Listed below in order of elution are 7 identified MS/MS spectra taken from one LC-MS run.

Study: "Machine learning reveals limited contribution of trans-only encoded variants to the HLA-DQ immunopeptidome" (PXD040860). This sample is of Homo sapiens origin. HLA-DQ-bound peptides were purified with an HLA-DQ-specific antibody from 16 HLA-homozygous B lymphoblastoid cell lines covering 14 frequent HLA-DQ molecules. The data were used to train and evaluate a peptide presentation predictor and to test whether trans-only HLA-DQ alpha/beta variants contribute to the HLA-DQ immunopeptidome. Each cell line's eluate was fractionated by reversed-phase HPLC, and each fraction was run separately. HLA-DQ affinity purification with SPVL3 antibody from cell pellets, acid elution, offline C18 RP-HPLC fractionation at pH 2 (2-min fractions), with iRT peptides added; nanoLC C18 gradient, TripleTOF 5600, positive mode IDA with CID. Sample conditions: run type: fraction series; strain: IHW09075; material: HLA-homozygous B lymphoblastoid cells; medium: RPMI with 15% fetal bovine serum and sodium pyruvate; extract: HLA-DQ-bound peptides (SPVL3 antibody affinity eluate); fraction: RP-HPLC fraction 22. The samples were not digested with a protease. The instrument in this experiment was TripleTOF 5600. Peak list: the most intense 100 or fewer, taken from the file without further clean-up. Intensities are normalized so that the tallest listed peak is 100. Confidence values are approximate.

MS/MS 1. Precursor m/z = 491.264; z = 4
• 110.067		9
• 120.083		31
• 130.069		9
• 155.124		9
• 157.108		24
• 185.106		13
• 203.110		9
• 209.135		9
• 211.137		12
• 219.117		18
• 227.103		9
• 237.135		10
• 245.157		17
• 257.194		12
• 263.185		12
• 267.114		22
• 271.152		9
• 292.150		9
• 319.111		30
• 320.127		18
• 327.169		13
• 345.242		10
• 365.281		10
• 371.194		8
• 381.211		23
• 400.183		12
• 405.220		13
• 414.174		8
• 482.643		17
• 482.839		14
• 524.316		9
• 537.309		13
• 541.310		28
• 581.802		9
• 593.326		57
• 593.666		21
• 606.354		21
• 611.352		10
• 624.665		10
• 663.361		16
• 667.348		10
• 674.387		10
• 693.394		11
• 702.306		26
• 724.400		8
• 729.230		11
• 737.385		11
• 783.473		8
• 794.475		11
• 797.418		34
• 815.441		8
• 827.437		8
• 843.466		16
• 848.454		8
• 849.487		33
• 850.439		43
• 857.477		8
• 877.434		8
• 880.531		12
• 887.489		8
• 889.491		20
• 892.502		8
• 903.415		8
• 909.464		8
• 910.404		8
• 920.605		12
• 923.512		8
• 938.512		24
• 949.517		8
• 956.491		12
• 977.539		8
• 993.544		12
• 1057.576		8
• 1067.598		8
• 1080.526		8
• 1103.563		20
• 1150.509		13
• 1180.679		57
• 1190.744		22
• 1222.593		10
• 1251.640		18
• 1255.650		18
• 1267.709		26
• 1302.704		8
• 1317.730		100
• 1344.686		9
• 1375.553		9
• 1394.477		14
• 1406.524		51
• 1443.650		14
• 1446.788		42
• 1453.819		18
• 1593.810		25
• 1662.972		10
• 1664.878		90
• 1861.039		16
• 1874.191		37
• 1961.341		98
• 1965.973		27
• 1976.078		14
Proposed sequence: SPLAFEHVMTRGVRPPAP
Probability: 0.99
Elemental formula: C88H140N26O23S; Order not fixed by the main ion series: S1-P2, M9-T10, G12-V13, P15-P18
Peak annotations: Imm-F = 120.08, y4 = 381.21, internal FEH = 414.17, y5 = 537.31, y10++ = 541.31, y16+++ = 593.33, y16+++ isotope = 593.67, y7 = 693.39, y14++ = 797.42, y8 = 849.49, y16++ = 889.49, y11 = 1180.68, b11-H2O = 1251.64, y12 = 1317.73, y13 = 1446.79, y14 = 1593.81, y15 = 1664.88

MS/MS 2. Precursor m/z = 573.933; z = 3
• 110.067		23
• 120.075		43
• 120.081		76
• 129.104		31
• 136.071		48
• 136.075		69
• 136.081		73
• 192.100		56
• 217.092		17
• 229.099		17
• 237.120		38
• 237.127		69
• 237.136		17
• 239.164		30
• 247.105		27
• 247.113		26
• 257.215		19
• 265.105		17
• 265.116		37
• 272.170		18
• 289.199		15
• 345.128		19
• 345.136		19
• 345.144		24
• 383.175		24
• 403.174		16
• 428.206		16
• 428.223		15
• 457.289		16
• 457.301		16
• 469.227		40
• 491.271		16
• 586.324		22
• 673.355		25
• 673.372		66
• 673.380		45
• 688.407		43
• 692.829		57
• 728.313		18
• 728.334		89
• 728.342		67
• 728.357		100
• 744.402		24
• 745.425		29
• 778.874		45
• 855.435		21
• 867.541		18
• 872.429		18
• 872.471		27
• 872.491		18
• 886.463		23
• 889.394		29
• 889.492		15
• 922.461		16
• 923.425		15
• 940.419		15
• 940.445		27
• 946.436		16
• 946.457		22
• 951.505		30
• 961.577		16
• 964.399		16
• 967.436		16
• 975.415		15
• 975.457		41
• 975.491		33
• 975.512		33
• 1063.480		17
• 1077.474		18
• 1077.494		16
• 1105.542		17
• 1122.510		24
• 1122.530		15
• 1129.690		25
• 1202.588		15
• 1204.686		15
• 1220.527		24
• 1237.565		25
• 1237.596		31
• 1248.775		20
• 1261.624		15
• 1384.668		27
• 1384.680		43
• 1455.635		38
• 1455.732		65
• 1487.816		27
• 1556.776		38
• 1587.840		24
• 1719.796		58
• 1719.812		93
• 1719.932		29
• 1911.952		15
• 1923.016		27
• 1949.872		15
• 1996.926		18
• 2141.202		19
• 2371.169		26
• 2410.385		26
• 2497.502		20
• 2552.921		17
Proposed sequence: YTAFDFCQASEGKRP
Probability: 0.99
Elemental formula: C76H110N20O24S; Order not fixed by the main ion series: G12-K13, R14-P15
Peak annotations: Imm-F = 120.08, Imm-Y = 136.08, a2 = 237.12, b2-H2O = 247.11, b2 = 265.12, y2 = 272.17, internal ASEG = 345.14, y8-NH3++ = 428.22, y4 = 457.29, y5 = 586.32, y6 = 673.36, y12++ = 692.83, y13++ = 728.33, y7 = 744.40, y14++ = 778.87, y8-NH3 = 855.44, y8 = 872.47, y9 = 975.46, y10-NH3 = 1105.54, y10 = 1122.53, y11-NH3 = 1220.53, y11 = 1237.57, y12 = 1384.67, y13 = 1455.64, y14 = 1556.78, parent = 1719.80

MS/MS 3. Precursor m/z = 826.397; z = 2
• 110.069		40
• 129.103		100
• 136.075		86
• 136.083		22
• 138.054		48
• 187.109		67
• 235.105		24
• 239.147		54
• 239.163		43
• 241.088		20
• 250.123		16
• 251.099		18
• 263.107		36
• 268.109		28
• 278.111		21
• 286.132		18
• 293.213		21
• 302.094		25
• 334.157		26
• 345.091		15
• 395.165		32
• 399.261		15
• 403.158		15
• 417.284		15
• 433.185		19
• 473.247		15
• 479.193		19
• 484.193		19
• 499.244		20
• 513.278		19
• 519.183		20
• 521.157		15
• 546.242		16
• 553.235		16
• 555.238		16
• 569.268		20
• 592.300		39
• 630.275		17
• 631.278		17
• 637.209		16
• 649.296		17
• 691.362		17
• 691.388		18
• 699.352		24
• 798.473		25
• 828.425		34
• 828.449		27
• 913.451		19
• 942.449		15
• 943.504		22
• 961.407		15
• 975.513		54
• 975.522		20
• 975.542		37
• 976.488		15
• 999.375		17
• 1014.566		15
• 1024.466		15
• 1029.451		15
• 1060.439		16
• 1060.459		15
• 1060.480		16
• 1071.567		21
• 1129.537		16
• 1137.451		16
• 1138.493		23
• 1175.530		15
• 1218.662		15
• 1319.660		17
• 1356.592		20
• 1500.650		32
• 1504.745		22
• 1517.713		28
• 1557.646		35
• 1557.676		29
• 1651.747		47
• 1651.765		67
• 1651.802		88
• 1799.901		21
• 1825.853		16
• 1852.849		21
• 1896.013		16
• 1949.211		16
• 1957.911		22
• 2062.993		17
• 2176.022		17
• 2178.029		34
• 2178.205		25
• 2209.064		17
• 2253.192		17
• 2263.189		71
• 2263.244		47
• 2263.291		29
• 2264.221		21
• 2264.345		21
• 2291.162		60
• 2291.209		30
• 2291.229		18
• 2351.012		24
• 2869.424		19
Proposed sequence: FDGDEIFHVDMAKK
Probability: 0.90
Elemental formula: C74H110N18O23S; Order not fixed by the main ion series: G3-I6, M11-K14
Peak annotations: Imm-H = 110.07, y1-H2O = 129.10, a2 = 235.11, b2 = 263.11, y5 = 592.30, y6 = 691.39, y7 = 828.45, b8 = 961.41, y8 = 975.51, b9 = 1060.48, y9-NH3 = 1071.57, b10 = 1175.53, y13 = 1504.75, parent = 1651.80

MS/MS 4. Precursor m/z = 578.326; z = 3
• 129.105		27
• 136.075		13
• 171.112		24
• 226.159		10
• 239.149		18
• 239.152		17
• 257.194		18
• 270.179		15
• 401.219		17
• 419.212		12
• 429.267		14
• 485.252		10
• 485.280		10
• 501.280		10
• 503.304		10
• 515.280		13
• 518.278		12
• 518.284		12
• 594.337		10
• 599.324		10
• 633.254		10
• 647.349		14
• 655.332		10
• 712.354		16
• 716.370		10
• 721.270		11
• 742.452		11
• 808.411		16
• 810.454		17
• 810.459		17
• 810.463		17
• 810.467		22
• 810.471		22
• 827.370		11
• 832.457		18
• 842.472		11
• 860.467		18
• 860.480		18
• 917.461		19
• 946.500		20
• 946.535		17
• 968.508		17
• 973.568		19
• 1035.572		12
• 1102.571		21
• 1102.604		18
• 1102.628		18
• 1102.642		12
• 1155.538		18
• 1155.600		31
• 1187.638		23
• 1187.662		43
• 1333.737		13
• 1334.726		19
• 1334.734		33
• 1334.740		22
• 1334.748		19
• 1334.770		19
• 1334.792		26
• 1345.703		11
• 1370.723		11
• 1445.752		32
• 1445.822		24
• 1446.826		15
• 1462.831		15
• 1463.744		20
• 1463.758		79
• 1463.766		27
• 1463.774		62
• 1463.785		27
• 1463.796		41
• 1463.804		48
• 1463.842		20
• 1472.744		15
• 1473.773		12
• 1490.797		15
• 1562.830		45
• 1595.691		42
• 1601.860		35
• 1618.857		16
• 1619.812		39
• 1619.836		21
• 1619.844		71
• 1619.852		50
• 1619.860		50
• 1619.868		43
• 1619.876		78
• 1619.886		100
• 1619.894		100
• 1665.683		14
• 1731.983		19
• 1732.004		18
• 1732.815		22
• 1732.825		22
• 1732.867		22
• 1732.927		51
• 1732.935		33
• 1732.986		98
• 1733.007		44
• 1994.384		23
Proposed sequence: IGVEFGTRIIEVSGQK
Probability: 0.99
Elemental formula: C77H129N21O24; Order not fixed by the main ion series: G6-R8, S13-K16
Peak annotations: y1-H2O = 129.11, b2 = 171.11, b3 = 270.18, y4-H2O = 401.22, y4 = 419.21, y5-NH3 = 501.28, y5 = 518.28, y11++ = 594.34, b11-H2O++ = 599.32, y6 = 647.35, y15++ = 810.45, a8 = 832.46, b8-H2O = 842.47, b8 = 860.47, b9 = 973.57, y11 = 1187.66, y12 = 1334.74, y13-H2O = 1445.75, y13 = 1463.79, y14 = 1562.83, y15-H2O = 1601.86, y15 = 1619.88, parent = 1732.94

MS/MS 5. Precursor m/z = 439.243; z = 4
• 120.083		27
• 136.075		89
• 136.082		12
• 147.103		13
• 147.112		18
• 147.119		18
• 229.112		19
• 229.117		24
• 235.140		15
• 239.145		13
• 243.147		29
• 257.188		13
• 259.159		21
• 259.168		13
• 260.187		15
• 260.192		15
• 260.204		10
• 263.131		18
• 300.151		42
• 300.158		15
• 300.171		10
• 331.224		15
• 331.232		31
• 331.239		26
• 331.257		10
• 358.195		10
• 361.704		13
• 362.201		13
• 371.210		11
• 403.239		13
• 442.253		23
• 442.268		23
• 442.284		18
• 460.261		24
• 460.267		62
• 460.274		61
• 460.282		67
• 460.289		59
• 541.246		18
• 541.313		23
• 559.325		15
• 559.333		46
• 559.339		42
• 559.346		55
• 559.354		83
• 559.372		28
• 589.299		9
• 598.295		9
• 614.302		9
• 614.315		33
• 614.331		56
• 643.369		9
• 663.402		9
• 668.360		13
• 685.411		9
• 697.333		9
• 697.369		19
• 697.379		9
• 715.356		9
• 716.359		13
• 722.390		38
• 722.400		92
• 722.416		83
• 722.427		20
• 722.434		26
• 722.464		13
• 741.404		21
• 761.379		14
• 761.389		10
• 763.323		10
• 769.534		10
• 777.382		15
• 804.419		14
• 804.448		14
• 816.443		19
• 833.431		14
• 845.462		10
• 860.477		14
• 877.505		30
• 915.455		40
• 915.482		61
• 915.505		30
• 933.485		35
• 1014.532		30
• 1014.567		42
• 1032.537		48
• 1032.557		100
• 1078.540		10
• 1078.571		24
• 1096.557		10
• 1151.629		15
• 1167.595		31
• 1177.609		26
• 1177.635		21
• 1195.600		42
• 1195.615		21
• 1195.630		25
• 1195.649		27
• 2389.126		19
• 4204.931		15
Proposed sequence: DRVKDFATVYVEAIK
Probability: 0.99
Elemental formula: C80H128N20O24; Order not fixed by the main ion series: D1-V3, K4-D5, A7-T8
Peak annotations: Imm-F = 120.08, Imm-Y = 136.08, y1 = 147.11, y2 = 260.19, internal VEA = 300.15, y3 = 331.23, y6++ = 361.70, internal VYV = 362.20, b3 = 371.21, y4-H2O = 442.27, y4 = 460.27, y5-H2O = 541.31, y5 = 559.35, b10-H2O++ = 589.30, b10++ = 598.30, b5 = 614.33, y6 = 722.42, b6 = 761.39, b14++ = 804.42, y7-NH3 = 804.45, b8-H2O = 915.46, b8 = 933.49, b9-H2O = 1014.53, b9 = 1032.56, a10 = 1167.60, b10-H2O = 1177.61, b10 = 1195.62

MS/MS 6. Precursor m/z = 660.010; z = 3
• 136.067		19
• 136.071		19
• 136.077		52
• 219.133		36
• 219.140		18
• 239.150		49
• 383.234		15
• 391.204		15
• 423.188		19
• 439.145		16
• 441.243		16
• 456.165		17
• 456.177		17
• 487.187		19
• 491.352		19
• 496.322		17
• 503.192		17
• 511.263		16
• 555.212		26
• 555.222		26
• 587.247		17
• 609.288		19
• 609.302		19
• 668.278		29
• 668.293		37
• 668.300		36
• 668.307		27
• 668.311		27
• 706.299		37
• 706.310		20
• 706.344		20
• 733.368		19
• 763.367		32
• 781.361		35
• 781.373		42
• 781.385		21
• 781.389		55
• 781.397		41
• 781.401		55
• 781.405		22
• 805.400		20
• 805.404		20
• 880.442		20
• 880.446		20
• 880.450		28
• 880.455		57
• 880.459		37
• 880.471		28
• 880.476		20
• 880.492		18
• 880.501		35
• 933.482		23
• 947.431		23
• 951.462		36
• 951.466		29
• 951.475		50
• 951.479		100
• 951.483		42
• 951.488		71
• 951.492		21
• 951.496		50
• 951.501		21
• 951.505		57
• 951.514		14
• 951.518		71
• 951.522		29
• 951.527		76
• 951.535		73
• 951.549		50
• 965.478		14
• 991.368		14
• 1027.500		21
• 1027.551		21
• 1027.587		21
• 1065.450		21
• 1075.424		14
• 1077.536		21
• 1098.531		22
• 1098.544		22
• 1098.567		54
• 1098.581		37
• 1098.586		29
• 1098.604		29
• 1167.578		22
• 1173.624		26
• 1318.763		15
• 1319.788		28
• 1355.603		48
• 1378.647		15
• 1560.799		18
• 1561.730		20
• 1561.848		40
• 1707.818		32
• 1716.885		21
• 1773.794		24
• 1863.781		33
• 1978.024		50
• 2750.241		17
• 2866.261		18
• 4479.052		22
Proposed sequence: DHGSTGILVFPNEDLHVK
Probability: 0.90
Elemental formula: C88H136N24O28; Order not fixed by the main ion series: D1-G6, P11-D14, H16-K18
Peak annotations: y3 = 383.23, b8++ = 391.20, y4 = 496.32, b6 = 555.21, b7 = 668.30, b8-H2O = 763.37, b8 = 781.39, b9 = 880.45, y8-H2O = 933.48, y8 = 951.49, b10 = 1027.50, y9 = 1098.57, parent = 1978.02

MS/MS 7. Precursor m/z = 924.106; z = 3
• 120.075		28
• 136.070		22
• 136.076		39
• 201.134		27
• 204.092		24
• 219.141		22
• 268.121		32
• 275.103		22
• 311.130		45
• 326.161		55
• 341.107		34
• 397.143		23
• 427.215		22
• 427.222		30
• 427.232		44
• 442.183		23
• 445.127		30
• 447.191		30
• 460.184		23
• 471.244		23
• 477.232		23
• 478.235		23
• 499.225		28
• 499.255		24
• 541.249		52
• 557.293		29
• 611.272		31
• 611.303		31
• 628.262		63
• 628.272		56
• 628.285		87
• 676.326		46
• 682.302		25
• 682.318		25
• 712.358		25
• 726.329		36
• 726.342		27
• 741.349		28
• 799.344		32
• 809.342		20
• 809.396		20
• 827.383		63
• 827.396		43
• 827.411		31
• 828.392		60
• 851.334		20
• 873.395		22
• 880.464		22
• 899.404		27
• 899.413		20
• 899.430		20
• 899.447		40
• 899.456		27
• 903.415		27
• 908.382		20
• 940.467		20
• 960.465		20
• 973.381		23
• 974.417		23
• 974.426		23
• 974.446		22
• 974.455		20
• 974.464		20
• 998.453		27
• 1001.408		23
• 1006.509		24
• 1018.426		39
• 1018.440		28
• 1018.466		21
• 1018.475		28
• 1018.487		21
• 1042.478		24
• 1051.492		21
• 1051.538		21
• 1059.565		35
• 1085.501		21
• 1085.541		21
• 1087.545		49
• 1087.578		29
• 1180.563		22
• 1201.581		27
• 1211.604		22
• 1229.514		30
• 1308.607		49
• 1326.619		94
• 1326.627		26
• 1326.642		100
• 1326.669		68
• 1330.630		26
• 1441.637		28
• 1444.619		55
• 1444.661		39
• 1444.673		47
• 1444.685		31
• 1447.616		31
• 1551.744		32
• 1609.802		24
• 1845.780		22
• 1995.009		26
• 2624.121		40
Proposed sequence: EQIQEMKSNLENIDFKM(ox)AAEEEK
Probability: 0.90
Elemental formula: C116H188N30O44S2; Order not fixed by the main ion series: E1-Q4, K7-S8, N9-L10, I13-M17, A18-E22
Peak annotations: b4 = 499.26, y9-NH3++ = 541.25, b5-NH3 = 611.27, b5 = 628.29, y6 = 676.33, b6-H2O = 741.35, b8 = 974.46, y17++ = 1006.51, b10 = 1201.58, y11-H2O = 1308.61, y11 = 1326.63, b11 = 1330.63, b12 = 1444.67, y13-H2O = 1551.74, y17-NH3 = 1995.01, b22 = 2624.12